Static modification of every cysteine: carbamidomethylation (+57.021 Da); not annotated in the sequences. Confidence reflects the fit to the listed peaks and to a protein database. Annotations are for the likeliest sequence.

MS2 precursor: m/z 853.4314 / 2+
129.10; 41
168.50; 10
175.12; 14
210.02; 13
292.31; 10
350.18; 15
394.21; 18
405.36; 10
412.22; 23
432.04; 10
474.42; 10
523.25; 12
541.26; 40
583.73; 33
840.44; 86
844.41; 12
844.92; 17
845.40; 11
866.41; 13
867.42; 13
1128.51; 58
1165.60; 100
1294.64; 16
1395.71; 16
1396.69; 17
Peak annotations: 175.12: y1; 840.44: y6; 1165.60: y9; 1294.64: y10; 412.22: b4; 541.26: b5; 866.41: b8; 394.21: b4-H2O; 523.25: b5-H2O; 844.92: prec-NH3^2; 867.42: b8 M+1
Candidate sequences: {"[Gln->pyro-Glu]-QAKTEPEVPYKYNR": 0.90}
PTMs: cyclisation to pyroglutamate on the N-terminus; Formula: C77H116N20O24; Calculated monoisotopic mass: 1704.8471 Da; Intensity explained: 57%; Bonds covered: 4 of 13; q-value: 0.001; Neutral mass: 1704.848 Da

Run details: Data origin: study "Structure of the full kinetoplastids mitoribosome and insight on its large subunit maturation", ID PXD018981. The study covers Leishmania tarentolae and Trypanosoma cruzi cruzi. Protease used: trypsin. The peptides were measured on Q Exactive.